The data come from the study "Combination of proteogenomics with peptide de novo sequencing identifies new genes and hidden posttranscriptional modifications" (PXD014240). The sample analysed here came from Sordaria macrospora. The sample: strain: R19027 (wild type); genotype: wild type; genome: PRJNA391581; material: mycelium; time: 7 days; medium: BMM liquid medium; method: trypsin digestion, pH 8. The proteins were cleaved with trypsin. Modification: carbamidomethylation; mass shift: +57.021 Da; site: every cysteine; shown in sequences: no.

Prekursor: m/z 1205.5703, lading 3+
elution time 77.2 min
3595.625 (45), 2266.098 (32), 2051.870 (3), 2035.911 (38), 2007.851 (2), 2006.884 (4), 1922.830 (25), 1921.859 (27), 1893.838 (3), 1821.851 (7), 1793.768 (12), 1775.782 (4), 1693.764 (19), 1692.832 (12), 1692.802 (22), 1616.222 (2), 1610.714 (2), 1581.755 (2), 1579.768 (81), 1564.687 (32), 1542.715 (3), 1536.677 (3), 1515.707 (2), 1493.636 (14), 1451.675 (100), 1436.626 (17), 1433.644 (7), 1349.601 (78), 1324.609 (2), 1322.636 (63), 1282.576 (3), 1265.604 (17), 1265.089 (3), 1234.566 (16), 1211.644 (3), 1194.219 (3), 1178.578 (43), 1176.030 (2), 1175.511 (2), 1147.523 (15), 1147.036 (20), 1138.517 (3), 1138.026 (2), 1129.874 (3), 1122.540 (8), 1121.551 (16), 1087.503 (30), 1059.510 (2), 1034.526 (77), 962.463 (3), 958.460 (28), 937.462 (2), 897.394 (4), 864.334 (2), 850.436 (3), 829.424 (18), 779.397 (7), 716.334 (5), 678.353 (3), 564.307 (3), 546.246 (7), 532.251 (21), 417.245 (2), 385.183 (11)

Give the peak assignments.
417.25 is y3 +LER, 564.31 is y4 +F, 678.35 is y5 +N, 779.40 is y6 +T, 850.44 is y7 +A, 937.46 is y8 +S, 1034.53 is y9 +P, 1121.55 is y10 +S, 1178.58 is y11 +G, 1265.60 is y12 +S, 1322.64 is y13 +G, 1451.68 is y14 +E, 1579.77 is y15 +K, 1692.83 is y16 +I, 2266.10 is y22, 385.18 is b3 +[Acetyl]-ADR, 532.25 is b4 +F, 716.33 is b6 +PS, 829.42 is b7 +L, 958.46 is b8 +E, 1087.50 is b9 +E, 1234.57 is b10 +F, 1349.60 is b11 +D, 1436.63 is b12 +S, 1493.64 is b13 +G, 1564.69 is b14 +A, 1793.77 is b16 +QT, 897.39 is b16^2, 1922.83 is b17 +E, 2035.91 is b18 +I, 1147.04 is b20^2 +KE, 1433.64 is y14-H2O, 1775.78 is b16-H2O, 1138.03 is b20-H2O^2, 1138.52 is b20-NH3^2, 1282.58 is b24-NH3^2, 1059.51 is a9

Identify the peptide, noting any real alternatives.
  [Acetyl]-ADRFPSLEEFDSGAQTEIKEGSGSPSATNFLER | 99%

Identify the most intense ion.
The peak at m/z 1451.675 is the ion y14, which here means the last 14 residues (EGSGSPSATNFLER), charge 1+.

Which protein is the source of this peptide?
Clathrin light chain (SMACR_04471, A0A8S8ZYA3), residues 2 to 34.